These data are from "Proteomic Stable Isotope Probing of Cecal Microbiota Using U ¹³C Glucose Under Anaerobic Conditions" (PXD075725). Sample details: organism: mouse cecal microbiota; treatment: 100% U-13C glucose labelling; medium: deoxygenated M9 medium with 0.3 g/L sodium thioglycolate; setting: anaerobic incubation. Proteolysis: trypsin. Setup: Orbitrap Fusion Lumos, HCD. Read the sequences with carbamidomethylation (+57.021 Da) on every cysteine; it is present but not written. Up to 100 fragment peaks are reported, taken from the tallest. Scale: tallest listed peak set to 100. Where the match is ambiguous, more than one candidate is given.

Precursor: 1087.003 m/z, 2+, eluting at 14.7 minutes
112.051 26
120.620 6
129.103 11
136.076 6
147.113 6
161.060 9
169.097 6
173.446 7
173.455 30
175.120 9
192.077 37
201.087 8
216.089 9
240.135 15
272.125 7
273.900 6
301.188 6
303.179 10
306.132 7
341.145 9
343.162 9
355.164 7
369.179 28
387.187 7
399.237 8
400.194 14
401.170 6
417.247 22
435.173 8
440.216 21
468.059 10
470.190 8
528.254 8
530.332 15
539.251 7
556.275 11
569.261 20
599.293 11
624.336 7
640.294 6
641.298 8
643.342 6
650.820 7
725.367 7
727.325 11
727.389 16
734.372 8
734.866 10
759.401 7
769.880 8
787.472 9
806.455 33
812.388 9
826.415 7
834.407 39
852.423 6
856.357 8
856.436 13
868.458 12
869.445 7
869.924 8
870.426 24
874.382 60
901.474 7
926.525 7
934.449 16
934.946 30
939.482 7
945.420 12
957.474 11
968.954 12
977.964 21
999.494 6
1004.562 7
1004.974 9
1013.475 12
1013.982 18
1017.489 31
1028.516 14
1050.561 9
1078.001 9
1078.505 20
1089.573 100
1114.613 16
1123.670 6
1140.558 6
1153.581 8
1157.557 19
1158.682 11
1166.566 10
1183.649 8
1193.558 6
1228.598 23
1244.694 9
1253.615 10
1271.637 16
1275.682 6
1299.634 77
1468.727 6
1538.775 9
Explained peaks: y3 +SAE 306.132, y4 +E 435.173, y9 874.382, y10 +A 945.420, b3 +RNE 400.194, b5 +GA 528.254, b6 +A 599.293, b7 +K 727.389, b8 +E 856.436, b9 +T 957.474, b10 +A 1028.516, b11 +E 1157.557, b12 +A 1228.598, b13 +A 1299.634, b15++ +PA 734.372, b16 +A 1538.775, b16++ 769.880, b17++ +E 834.407, b18++ +A 869.924, b19++ +E 934.449, b20++ +S 977.964, b21++ +A 1013.475, y2-H2O 201.087, b9-H2O 939.482, b15-H2O++ 725.367, b20-H2O++ 968.954, b21-NH3++ 1004.974, a13 1271.637, precursor-H2O++ 1078.001, precursor-NH3++ 1078.505, int AAP 240.135, int AEA 272.125, int AEAA 343.162, int EAAP 369.179, int AEAE 401.170, int PAAEA 440.216, int PAAEAE 569.261, b19++ isotope 934.946, b21++ isotope 1013.982
Peptide call: RNEGAAKETAEAAPAAEAESAE (0.99)
Elemental formula: C87H141N27O38
Theoretical neutral mass: 2171.9931 Da
Precursor neutral mass: 2171.991 Da
Order taken from the database: R1-E3, G4-A5, P14-A15